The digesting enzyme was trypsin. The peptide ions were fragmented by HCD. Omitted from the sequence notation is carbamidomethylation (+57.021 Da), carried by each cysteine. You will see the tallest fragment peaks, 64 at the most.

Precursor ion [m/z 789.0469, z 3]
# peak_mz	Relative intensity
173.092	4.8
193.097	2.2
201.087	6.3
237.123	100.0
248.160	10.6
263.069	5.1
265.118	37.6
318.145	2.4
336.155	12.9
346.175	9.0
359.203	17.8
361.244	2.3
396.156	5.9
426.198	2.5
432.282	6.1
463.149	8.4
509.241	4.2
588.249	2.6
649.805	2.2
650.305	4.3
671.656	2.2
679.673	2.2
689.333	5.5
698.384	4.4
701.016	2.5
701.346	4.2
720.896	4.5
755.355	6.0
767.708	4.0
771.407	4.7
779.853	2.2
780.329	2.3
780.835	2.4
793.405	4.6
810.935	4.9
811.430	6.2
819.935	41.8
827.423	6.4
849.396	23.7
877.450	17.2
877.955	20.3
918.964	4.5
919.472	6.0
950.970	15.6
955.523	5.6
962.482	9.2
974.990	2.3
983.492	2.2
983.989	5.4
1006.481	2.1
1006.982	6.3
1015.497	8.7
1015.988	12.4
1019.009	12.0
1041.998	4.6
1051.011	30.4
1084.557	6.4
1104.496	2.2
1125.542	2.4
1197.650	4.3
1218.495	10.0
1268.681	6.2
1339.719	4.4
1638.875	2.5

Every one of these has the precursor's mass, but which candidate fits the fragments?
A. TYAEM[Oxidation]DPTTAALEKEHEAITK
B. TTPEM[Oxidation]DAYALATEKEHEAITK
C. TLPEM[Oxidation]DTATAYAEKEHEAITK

Answer: A (TYAEM[Oxidation]DPTTAALEKEHEAITK). How many b and y ions match? 20 for A, 8 for B and 7 for C.

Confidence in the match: 0.99
Marked peaks:
248.160	y2
361.244	y3
432.282	y4
698.384	y6
827.423	y7
955.523	y8
1084.557	y9
1197.650	y10
1268.681	y11
1339.719	y12
720.896	y13++
771.407	y14++
1638.875	y15
819.935	y15++
877.450	y16++
950.970	y17++
1015.497	y18++
1051.011	y19++
265.118	b2
336.155	b3
810.935	y15-H2O++
811.430	y15-NH3++
918.964	y17-CH4SO++
983.492	y18-CH4SO++
1006.481	y18-H2O++
1006.982	y18-NH3++
1019.009	y19-CH4SO++
1041.998	y19-H2O++
318.145	b3-H2O
237.123	a2
767.708	p-CH4SO+++
173.092	int. TA
201.087	int. AE
263.069	int. M[Oxidation]D
463.149	int. AEM[Oxidation]D
877.955	y16++ isotope
919.472	y17-CH4SO++ isotope